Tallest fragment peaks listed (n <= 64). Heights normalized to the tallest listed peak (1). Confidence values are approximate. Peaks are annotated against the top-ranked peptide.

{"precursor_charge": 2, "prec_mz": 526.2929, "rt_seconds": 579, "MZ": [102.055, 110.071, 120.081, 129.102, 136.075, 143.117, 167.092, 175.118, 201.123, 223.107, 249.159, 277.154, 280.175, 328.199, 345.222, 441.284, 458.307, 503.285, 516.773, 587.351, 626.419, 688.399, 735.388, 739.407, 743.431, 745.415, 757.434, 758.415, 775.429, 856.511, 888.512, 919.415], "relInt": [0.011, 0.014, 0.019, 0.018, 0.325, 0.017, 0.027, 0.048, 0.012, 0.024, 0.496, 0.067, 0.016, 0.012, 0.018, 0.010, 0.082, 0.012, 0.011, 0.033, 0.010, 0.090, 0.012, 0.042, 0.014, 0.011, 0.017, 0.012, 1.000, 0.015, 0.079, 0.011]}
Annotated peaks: 102.055 is imm. E | 136.075 is imm. Y | 175.118 is y1 | 201.123 is internal IS | 249.159 is a2 | 277.154 is b2 | 328.199 is y3-NH3 | 345.222 is y3 | 441.284 is y4-NH3 | 458.307 is y4 | 587.351 is y5 | 688.399 is y6 | 775.429 is y7 | 888.512 is y8
Leading candidate: YISTELGIR
Confidence in the match: very high, 99%
Formula: C47H78N12O15; Theoretical neutral mass: 1050.5710 Da; Intensity explained: 88%; Observed mass: 1050.571 Da

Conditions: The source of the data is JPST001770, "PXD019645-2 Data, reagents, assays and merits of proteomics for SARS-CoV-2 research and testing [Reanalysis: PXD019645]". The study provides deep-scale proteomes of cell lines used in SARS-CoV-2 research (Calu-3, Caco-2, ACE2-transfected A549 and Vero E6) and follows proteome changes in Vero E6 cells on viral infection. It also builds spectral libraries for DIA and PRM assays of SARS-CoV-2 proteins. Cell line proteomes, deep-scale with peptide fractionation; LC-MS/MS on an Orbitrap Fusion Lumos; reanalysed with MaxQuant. Digestion protease: trypsin. Instrument used: Orbitrap Fusion Lumos.